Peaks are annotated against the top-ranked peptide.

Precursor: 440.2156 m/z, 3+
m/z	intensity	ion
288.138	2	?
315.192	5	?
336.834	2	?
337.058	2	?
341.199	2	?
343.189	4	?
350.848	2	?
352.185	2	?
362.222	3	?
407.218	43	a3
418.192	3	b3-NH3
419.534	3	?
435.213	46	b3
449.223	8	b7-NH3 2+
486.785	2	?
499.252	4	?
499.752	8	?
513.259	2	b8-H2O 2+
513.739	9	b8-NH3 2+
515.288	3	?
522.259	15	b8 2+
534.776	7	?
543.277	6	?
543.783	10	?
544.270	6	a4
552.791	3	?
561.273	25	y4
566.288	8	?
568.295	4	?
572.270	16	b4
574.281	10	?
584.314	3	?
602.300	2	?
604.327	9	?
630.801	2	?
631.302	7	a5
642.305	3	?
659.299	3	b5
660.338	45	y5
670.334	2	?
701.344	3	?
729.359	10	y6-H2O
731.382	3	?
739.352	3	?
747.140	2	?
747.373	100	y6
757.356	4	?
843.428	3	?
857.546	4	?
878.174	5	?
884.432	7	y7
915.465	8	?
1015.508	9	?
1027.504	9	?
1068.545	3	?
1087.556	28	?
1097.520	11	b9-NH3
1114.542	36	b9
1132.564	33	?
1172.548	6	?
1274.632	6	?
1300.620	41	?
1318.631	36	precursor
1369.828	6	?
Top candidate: RMFHSVREAW
Est. probability: 0.99
PTMs: none
Calculated monoisotopic mass: 1317.6401 Da
Matched intensity: 60%
From protein: WD repeat and FYVE domain-containing protein 3 (WDFY3, Q8IZQ1)
Organism: Homo sapiens
Observed mass: 1317.625 Da

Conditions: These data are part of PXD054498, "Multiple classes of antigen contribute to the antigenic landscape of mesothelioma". The sample was obtained from Homo sapiens. Recorded for this sample: material: pleural effusion cells; clinical group: epithelioid malignant pleural mesothelioma; extract: HLA class I peptides (W6/32 immunoprecipitation). Measurement was carried out with no protease digestion. Spectra from Bruker Daltonics timsTOF series.